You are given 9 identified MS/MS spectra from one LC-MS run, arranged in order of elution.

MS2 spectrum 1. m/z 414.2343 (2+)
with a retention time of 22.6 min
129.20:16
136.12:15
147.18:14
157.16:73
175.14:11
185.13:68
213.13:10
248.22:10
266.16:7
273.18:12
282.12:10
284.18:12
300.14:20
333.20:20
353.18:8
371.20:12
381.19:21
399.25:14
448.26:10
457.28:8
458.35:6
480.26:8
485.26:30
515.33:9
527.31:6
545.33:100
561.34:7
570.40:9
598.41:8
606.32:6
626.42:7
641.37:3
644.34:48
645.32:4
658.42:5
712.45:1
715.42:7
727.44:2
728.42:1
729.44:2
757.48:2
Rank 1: RRGSSHK [probable, 90%]
Modifications: none
Identified fragments: {"147.18": "y1+", "284.18": "y2+", "371.20": "y3+", "515.33": "y5+", "457.28": "b4+", "266.16": "y2-H2O+", "527.31": "b5-NH3+", "129.20": "a1+ or y1-H2O+", "353.18": "b3-NH3+ or y3-H2O+"}

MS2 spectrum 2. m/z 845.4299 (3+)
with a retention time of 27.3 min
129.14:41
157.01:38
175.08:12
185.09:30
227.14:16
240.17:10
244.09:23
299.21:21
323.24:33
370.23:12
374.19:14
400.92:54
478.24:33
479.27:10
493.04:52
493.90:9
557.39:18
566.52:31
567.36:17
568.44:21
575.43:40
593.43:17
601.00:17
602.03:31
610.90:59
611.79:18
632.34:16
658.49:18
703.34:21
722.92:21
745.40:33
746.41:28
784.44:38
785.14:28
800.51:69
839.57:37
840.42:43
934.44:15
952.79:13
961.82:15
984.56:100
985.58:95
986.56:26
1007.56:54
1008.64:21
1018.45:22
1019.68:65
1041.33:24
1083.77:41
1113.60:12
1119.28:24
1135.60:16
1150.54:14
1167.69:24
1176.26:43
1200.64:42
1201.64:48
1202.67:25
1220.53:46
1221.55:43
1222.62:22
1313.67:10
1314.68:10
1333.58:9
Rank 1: KQASQTRGQQSAEEDNFKKPTR [probable, 90%]; SRPYSAGTNGTGAISEPSPPKPSFK at M+1 [unlikely, 5%]
Another sequence also explains some of the peaks.
Modifications: none
Identified fragments, assuming the first: {"175.08": "y1+", "632.34": "y10++", "129.14": "b2++", "800.51": "b7+", "1113.60": "b10+", "557.39": "b10++", "1200.64": "b11+", "601.00": "b11++", "157.01": "y1-H2O+", "240.17": "b2-NH3+", "400.92": "b7++ or b11+++"}

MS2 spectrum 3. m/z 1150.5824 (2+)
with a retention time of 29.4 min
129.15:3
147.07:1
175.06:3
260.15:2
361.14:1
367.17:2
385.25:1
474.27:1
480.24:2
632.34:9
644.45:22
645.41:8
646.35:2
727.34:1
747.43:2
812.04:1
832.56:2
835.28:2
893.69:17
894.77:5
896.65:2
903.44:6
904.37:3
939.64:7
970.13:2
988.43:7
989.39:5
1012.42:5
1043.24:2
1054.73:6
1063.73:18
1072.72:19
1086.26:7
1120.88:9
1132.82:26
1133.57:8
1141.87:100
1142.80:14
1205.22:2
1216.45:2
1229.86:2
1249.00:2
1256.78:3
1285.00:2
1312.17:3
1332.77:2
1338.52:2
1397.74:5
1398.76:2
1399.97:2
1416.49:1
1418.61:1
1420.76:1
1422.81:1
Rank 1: ESRLEVQQLQADRDSLQER [probable, 90%]
Modifications: none
Identified fragments: {"175.06": "y1+", "632.34": "y5+", "747.43": "y6+", "903.44": "y7+", "1086.26": "y18++", "1397.74": "b12+", "1063.73": "b18++", "1141.87": "p-H2O++", "904.37": "y7+ 13C", "1398.76": "b12+ 13C"}

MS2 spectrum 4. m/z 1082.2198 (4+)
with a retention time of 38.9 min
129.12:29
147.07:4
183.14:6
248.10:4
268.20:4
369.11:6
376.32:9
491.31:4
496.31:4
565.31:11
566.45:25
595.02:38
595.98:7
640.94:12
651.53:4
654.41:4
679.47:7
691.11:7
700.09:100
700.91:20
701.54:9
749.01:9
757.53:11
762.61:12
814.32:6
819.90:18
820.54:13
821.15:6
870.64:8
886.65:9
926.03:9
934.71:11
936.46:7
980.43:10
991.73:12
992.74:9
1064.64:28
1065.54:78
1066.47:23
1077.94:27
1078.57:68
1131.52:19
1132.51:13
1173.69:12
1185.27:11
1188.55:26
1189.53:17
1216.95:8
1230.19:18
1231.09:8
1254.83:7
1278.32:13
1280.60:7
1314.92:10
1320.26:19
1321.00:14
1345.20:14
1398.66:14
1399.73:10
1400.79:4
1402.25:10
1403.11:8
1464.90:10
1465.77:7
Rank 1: (pyro)-QEKPVNGEDKGDSGVDTQNSEGNADEEDPLGPNCYYDKTK [confident, 99%]
Modifications: cyclisation to pyroglutamate on the N-terminus
Identified fragments: {"147.07": "y1+", "248.10": "y2+", "376.32": "y3+", "491.31": "y4+", "654.41": "y5+", "1131.52": "y9+", "566.45": "y9++", "1188.55": "y10+", "595.02": "y10++", "1398.66": "y12+", "700.09": "y12++", "757.53": "y13++", "886.65": "y15++", "1230.19": "y22++", "1402.25": "y25++", "1254.83": "y35+++", "1320.26": "y37+++", "369.11": "b3+", "565.31": "b5+", "679.47": "b6+", "980.43": "b9+", "1280.60": "b12+", "640.94": "b12++", "762.61": "b15++", "819.90": "b16++", "870.64": "b17++", "934.71": "b18++", "991.73": "b19++", "1185.27": "b23++", "1278.32": "b25++", "1464.90": "b28++", "129.12": "y1-H2O+", "1077.94": "p-H2O++++", "1132.51": "y9+ 13C", "1189.53": "y10+ 13C", "1399.73": "y12+ 13C"}

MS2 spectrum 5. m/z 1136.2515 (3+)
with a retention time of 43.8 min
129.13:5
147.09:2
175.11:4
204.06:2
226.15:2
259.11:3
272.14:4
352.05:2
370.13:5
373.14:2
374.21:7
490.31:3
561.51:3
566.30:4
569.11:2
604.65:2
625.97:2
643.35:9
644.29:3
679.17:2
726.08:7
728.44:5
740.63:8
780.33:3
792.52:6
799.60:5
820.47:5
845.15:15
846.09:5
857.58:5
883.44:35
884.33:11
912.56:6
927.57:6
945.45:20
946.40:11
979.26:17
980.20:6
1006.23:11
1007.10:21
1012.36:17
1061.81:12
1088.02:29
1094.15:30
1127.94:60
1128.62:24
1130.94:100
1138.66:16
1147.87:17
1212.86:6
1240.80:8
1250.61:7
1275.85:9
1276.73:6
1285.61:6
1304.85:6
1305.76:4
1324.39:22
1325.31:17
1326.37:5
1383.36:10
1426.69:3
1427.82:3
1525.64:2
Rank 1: RSELLESLNKDAVKEEDSLHWQRPGDVQK [probable, 90%]
Modifications: none
Identified fragments: {"147.09": "y1+", "374.21": "y3+", "643.35": "y6+", "799.60": "y7+", "927.57": "y8+", "1250.61": "y10+", "625.97": "y10++", "726.08": "y12++", "1061.81": "y18++", "1012.36": "y26+++", "373.14": "b3+", "728.44": "b6+", "1285.61": "b11+", "792.52": "b14++", "979.26": "b17++", "1147.87": "b20++", "1240.80": "b21++", "1304.85": "b22++", "1088.02": "b28+++", "740.63": "y19-H2O+++", "226.15": "b2-H2O+", "1138.66": "b20-H2O++", "644.29": "y6+ 13C"}

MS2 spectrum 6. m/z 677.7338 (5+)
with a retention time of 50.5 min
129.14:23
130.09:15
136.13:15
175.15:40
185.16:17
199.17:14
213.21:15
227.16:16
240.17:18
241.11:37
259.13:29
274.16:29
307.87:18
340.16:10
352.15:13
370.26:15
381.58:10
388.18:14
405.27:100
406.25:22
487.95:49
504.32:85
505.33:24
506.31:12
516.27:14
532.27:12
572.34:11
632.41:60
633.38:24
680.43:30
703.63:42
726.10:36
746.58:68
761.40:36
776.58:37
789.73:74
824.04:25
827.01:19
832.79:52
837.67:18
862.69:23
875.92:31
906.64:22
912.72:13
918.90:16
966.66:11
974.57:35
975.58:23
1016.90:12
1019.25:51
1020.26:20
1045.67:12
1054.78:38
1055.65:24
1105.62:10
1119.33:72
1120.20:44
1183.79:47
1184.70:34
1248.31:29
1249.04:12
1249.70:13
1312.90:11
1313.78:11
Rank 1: IVNHLEKESQEFLRSPEAEEEEEQVMVR [confident, 99%]
Modifications: none
Identified fragments: {"175.15": "y1+", "274.16": "y2+", "405.27": "y3+", "504.32": "y4+", "632.41": "y5+", "761.40": "y6+", "974.57": "y24+++", "213.21": "b2+", "862.69": "b14++", "1019.25": "b17++", "1054.78": "b18++", "703.63": "b18+++", "1119.33": "b19++", "746.58": "b19+++", "1183.79": "b20++", "789.73": "b20+++", "1248.31": "b21++", "832.79": "b21+++", "1312.90": "b22++", "388.18": "y3-NH3+", "1045.67": "b18-H2O++", "185.16": "a2+", "406.25": "y3+ 13C", "505.33": "y4+ 13C", "633.38": "y5+ 13C"}

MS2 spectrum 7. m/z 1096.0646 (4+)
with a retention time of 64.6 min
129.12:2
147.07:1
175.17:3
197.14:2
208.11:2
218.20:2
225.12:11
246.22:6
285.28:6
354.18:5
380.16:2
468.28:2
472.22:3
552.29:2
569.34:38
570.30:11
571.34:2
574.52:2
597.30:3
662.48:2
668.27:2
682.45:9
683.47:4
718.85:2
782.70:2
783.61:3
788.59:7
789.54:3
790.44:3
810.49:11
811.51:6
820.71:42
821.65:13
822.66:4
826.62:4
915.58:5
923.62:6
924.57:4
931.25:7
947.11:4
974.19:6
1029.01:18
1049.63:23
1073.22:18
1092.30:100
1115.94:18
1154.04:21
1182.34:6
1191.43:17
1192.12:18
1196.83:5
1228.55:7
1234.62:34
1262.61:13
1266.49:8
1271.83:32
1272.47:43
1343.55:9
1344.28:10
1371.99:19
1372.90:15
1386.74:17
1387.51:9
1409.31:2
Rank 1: SHENEAEALRGEIQSLKEENNRQQQLLAQNLQLPPEAR [confident, 99%]
Modifications: none
Identified fragments: {"175.17": "y1+", "246.22": "y2+", "472.22": "y4+", "569.34": "y5+", "285.28": "y5++", "682.45": "y6+", "810.49": "y7+", "923.62": "y8+", "1262.61": "y33+++", "1343.55": "y35+++", "1386.74": "y36+++", "225.12": "b2+", "354.18": "b3+", "468.28": "b4+", "597.30": "b5+", "668.27": "b6+", "718.85": "b13++", "826.62": "b15++", "947.11": "b17++", "1049.63": "b27+++", "1073.22": "b28+++", "1154.04": "b30+++", "1191.43": "b31+++", "1271.83": "b33+++", "1115.94": "b29+++ or y19++", "570.30": "y5+ 13C", "683.47": "y6+ 13C", "811.51": "y7+ 13C", "924.57": "y8+ 13C"}

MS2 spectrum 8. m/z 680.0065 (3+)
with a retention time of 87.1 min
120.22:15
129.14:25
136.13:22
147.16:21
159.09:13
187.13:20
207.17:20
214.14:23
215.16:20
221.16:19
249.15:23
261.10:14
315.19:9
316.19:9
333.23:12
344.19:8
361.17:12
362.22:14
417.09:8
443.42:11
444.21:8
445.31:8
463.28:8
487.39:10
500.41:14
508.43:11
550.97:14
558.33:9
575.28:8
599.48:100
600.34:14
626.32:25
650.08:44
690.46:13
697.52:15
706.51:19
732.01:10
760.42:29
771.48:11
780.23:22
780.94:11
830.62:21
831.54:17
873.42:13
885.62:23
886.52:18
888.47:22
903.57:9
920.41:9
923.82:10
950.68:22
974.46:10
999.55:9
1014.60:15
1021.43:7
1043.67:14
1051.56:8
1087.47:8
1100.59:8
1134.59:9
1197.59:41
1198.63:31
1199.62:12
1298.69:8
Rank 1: GSSFTFLTPGPHWDFTLK [confident, 99%]
Modifications: none
Identified fragments: {"147.16": "y1+", "508.43": "y4+", "1043.67": "y8+", "1100.59": "y9+", "550.97": "y9++", "1197.59": "y10+", "599.48": "y10++", "1298.69": "y11+", "650.08": "y11++", "706.51": "y12++", "780.23": "y13++", "129.14": "y1-H2O+", "344.19": "y3-NH3+", "697.52": "y12-H2O++", "214.14": "b3-H2O+", "463.28": "b5-NH3+", "920.41": "b9-H2O+", "361.17": "y3+ or b4-H2O+", "830.62": "y14++ or b15-H2O++", "120.22": "imm(F)", "159.09": "imm(W)", "1198.63": "y10+ 13C"}

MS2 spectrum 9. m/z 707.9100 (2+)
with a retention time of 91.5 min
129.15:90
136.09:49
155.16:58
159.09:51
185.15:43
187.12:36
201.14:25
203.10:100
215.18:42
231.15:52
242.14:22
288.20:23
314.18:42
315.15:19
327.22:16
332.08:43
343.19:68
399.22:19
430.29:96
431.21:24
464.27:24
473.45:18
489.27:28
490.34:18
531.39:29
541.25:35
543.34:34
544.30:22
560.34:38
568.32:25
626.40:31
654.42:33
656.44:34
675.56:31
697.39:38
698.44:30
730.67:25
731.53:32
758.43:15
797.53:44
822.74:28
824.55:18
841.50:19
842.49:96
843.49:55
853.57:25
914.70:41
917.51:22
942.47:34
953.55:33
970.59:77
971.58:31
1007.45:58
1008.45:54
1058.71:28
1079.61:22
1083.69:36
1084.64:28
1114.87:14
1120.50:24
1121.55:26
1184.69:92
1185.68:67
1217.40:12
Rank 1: VMTLQWLISPVK [confident, 99%]
Modifications: none
Identified fragments: {"343.19": "y3+", "430.29": "y4+", "543.34": "y5+", "656.44": "y6+", "842.49": "y7+", "970.59": "y8+", "1083.69": "y9+", "1184.69": "y10+", "231.15": "b2+", "332.08": "b3+", "129.15": "y1-H2O+", "824.55": "y7-H2O+", "314.18": "b3-H2O+", "203.10": "a2+", "159.09": "imm(W)", "431.21": "y4+ 13C", "843.49": "y7+ 13C", "971.58": "y8+ 13C", "1084.64": "y9+ 13C", "1185.68": "y10+ 13C"}

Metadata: Sample: Mus musculus. Recorded for this sample: strain: TX1072 female embryonic stem cell line or derived clone; material: embryonic stem cell nuclear extract; extract: anti-FLAG immunoprecipitation, on-bead digest. Proteins were proteolysed with trypsin. Instrument: Orbitrap Fusion, HCD. Fragment masses are of low resolution, good to about 0.5 m/z.